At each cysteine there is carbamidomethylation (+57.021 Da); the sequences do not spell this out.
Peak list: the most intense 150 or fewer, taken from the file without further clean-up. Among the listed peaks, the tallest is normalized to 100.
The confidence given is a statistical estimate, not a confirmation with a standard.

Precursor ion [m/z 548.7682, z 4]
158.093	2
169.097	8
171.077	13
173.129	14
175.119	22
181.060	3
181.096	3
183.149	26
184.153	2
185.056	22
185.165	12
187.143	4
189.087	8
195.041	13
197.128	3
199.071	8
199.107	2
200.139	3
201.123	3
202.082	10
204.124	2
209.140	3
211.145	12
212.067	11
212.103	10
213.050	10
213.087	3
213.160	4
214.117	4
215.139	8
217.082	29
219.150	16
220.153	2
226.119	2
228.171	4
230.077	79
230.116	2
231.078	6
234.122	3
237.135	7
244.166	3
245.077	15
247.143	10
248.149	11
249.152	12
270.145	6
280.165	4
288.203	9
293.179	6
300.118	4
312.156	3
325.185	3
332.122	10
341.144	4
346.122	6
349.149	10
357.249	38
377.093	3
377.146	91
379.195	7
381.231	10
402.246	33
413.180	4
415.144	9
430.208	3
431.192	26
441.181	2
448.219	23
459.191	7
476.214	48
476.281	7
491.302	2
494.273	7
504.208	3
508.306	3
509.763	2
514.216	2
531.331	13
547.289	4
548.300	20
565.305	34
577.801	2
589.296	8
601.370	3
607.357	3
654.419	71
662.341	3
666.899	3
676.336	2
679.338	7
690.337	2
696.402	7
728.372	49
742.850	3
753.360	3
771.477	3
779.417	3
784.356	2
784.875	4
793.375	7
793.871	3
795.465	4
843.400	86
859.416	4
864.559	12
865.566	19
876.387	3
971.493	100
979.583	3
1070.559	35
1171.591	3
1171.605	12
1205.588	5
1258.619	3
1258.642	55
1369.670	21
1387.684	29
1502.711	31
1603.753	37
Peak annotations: 971.49 -> y7 | 377.15 -> b3 | 843.40 -> y6 | 230.08 -> b2 | 1258.64 -> y10 | 728.37 -> y5 | 476.21 -> b4 | 1603.75 -> y13 | 1070.56 -> y8 | 565.31 -> y4 | 402.25 -> y3 | 1502.71 -> y12 | 217.08 -> internal TD | 1387.68 -> y11 | 448.22 -> a4 | 175.12 -> y1 | 1369.67 -> y11-H2O | 219.15 -> internal FV-CO | 245.08 -> internal DE | 173.13 -> internal TV-CO | 171.08 -> internal ST-H2O | 1171.61 -> y9 | 185.17 -> internal VI-CO | 212.07 -> b2-H2O | 202.08 -> a2 | 213.05 -> b2-NH3 | 349.15 -> a3 | 247.14 -> internal FV | 288.20 -> y2 | 189.09 -> internal ST | 199.07 -> internal TD-H2O | 215.14 -> internal IT | 589.30 -> b5 | 459.19 -> b4-NH3 | 793.38 -> y13-H2O^2 | 346.12 -> internal TDE | 231.08 -> b2 isotope | 228.17 -> internal VK | 213.16 -> internal VI | 187.14 -> internal IT-CO | 793.87 -> y13-H2O^2 isotope | 201.12 -> internal TV | 197.13 -> internal IT-H2O | 742.85 -> y12-H2O^2 | 158.09 -> y1-NH3 | 577.80 -> y9-NH3^2 | 220.15 -> internal FV-CO isotope
Possible peptides: {"DNFVITDESTVKDYYNIR": 0.99}
Calculated mass: 2191.0433 Da
Precursor mass error: +0.2 ppm
Share of listed intensity explained: 66%
Bonds covered: 16 of 17
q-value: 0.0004
Precursor neutral mass: 2191.044 Da
Stretches of unproven order: D1-N2

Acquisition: Biological source: Verticillium dahliae JR2. Sample conditions: strain: JR2; material: mycelium; medium: simulated xylem medium; time: 2 days; extract: GFP pull-down eluate. Protein cleavage by trypsin. MS used: Q Exactive HF. Fragment peaks have been charge-reduced to 1+ wherever their charge could be determined.